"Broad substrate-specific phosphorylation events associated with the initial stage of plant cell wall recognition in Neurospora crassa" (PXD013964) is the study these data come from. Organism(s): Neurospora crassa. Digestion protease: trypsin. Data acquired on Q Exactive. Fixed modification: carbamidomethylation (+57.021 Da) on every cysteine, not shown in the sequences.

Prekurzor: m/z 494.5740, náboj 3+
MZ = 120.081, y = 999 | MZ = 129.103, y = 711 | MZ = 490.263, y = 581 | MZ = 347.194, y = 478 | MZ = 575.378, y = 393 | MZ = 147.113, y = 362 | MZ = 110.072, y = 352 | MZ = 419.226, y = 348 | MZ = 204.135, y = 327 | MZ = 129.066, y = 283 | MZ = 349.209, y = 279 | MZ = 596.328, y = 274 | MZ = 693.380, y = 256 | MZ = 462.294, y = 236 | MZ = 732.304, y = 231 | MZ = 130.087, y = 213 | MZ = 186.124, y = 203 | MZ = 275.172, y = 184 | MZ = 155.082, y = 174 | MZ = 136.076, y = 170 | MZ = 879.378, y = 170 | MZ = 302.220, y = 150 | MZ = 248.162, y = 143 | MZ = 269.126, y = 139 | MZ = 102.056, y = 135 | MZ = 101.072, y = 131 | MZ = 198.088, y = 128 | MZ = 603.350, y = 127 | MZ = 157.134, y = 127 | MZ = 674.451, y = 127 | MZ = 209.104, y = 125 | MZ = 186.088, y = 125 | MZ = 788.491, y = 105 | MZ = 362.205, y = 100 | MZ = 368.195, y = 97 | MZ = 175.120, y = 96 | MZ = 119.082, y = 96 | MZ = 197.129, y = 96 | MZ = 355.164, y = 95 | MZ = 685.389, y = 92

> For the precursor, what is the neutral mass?
1480.700 Da, from (m/z − 1.00728) × 3.

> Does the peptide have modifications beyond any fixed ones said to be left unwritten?
Negative.

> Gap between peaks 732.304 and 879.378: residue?
It works out to 147.074, which fits phenylalanine (F) (residue mass 147.068).

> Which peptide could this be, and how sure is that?
KDETEEFIAGSAGK
Conf.: 0.99

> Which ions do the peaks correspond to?
F immonium at 120.081; y1-18 at 129.103; y6 at 490.263; y1 at 147.113; y5 at 419.226; y2 at 204.135; b6 at 732.304; y1-17 at 130.087; y2-18 at 186.124; y3 at 275.172; b7 at 879.378; E immonium at 102.056; y7 at 603.350; y4 at 362.205; b3-18 at 355.164

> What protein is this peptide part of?
Hyaluronan/mRNA-binding protein domain-containing protein (NCU00225, Q7RZY6), residues 222 to 235.

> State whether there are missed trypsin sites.
The chain stayed uncut after K1, which makes 1.